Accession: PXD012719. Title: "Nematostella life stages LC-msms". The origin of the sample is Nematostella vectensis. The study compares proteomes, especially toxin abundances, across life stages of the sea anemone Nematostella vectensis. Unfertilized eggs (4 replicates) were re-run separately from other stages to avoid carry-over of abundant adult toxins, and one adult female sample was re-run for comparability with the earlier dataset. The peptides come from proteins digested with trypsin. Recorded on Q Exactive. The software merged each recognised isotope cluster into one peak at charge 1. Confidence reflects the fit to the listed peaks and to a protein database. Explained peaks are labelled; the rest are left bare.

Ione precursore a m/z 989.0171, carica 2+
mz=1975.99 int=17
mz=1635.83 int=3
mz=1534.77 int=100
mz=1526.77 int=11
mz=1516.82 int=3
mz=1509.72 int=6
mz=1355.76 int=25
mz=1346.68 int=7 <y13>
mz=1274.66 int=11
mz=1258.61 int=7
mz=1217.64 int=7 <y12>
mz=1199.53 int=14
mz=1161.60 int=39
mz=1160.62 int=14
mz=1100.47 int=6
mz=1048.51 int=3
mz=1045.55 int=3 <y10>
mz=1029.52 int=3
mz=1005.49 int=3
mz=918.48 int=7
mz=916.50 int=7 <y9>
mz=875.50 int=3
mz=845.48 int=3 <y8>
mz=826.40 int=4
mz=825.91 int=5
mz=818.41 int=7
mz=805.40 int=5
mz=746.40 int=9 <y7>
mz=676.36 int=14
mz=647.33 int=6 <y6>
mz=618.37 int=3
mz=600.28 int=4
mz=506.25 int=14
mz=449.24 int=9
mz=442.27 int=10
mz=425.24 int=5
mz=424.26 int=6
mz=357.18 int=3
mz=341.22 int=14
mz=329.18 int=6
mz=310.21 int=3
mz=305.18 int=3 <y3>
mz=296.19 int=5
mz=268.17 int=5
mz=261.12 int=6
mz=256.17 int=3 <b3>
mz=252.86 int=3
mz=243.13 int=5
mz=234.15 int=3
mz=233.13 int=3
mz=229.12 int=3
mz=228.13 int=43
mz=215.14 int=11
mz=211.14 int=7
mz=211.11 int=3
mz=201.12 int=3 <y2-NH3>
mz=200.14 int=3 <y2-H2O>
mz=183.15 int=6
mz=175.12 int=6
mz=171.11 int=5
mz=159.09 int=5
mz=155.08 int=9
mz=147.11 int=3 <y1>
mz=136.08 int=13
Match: AAIFDLETAEAVVNLDSAK
Est. probability: 0.90
Mods: none
Chemical formula: C87H141N21O31
Precursor error: +4.8 ppm
Explained intensity: 9%
Bond coverage: 10 of 18
Neutral mass: 1976.020 Da